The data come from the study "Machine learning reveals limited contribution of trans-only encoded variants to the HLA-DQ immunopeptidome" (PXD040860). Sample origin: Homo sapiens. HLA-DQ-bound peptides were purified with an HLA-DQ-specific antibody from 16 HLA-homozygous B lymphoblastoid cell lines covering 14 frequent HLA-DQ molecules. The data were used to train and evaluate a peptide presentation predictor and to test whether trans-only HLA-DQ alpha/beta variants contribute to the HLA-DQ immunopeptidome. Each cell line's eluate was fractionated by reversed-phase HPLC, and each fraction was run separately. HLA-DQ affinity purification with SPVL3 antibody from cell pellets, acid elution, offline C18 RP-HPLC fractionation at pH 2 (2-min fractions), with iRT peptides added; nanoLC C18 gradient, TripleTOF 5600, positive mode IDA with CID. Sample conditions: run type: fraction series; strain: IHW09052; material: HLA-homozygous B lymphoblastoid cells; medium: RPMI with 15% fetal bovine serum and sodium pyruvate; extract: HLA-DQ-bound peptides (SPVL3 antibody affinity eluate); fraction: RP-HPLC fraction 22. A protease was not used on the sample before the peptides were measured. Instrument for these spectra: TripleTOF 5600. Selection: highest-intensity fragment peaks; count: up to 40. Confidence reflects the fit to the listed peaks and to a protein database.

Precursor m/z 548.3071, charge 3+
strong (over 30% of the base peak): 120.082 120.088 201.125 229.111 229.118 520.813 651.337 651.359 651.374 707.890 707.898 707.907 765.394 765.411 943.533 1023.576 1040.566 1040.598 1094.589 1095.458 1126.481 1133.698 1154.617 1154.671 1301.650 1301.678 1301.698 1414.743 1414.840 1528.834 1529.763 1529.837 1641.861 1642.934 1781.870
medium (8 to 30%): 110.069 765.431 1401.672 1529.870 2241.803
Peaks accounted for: immonium F (120.08); a2 (201.13); b2 (229.12); y12(2+) (651.36); y13(2+) (707.90); y14(2+) (765.41); y9 (943.53); y10-NH3 (1023.58); y10 (1040.60); y11 (1154.62); y12 (1301.70); y14 (1529.84)
Possible peptides:
1. IDIFNPQTVGVGRAR, probability 0.90
PTMs: none; Molecular formula: C72H119N23O21; Precursor error: +2.7 ppm; Matched intensity: 39%; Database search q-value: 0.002; Protein's organism: Homo sapiens; Observed mass: 1641.899 Da; Order not shown by the fragments: Q7-R15